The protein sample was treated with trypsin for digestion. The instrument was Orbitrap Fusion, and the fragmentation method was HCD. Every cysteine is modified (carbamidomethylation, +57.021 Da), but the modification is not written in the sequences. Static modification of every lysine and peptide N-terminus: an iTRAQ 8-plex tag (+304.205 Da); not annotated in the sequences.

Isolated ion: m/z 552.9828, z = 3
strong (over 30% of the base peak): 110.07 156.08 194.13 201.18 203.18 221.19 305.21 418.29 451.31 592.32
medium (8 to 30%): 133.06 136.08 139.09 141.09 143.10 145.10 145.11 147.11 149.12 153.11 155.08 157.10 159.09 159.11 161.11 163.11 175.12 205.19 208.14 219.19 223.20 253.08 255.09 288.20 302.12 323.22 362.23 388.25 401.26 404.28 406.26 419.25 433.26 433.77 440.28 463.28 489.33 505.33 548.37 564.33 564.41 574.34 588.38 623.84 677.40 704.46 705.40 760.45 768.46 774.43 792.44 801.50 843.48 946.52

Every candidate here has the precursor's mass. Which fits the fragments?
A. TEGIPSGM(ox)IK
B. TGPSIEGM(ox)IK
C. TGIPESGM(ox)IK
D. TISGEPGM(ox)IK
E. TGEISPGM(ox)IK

The peptide is TGEISPGM(ox)IK (E).

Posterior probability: 95%
Fragment annotation:
- y1, 451.31
- y2, 564.41
- y4, 768.46
- y5++, 433.26
- b1, 406.26
- b2, 463.28
- b3, 592.32
- b4, 705.40
- b5, 792.44
- b7, 946.52
- y4-CH4SO, 704.46
- y5-CH4SO++, 401.26
- b5-H2O, 774.43
- a3, 564.33
- internal PGM(ox), 302.12